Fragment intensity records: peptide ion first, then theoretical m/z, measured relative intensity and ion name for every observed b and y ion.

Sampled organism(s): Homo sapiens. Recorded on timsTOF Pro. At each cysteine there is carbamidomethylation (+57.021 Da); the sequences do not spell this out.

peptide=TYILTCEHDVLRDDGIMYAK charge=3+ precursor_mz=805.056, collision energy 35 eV
265.118 50 b2
378.202 36 b3
381.213 39 y3
491.286 56 b4
592.334 33 b5
640.837 25 y11^2+
673.326 64 b11^2+
682.359 48 y6
766.880 33 y13^2+
797.386 39 y7
831.401 40 y14^2+
866.404 18 b14^2+
911.417 45 y15^2+
912.413 73 y8
951.457 50 b16^2+
961.940 36 y16^2+
1016.977 41 b17^2+
1018.466 67 b8
1018.482 47 y17^2+
1075.024 52 y18^2+
1098.509 100 b18^2+
1134.027 38 b19^2+
1181.598 31 y10

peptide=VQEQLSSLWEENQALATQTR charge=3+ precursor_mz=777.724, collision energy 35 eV
228.134 81 b2
276.167 21 y2
357.177 18 b3
404.225 34 y3
485.235 29 b4
501.770 51 y9^2+
505.273 34 y4
566.291 45 y10^2+
576.310 74 y5
598.320 35 b5
685.352 30 b6
689.394 73 y6
760.431 100 y7
772.384 32 b7
780.394 33 y13^2+
885.468 27 b8
888.490 53 y8
1002.533 29 y9
1052.519 37 y18^2+
1071.547 22 b9
1116.548 23 y19^2+
1131.575 10 y10
1200.589 27 b10
1260.618 30 y11
1329.632 63 b11

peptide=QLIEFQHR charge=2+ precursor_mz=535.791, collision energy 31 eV
355.234 54 b3
440.236 100 y3
587.305 56 y4
716.347 67 y5
759.404 22 b6
829.432 26 y6
942.516 54 y7

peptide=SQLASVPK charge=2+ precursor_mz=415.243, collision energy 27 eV
216.098 50 b2
244.166 74 y2
329.182 38 b3
343.234 46 y3
430.266 45 y4
501.303 45 y5
614.387 100 y6
742.446 41 y7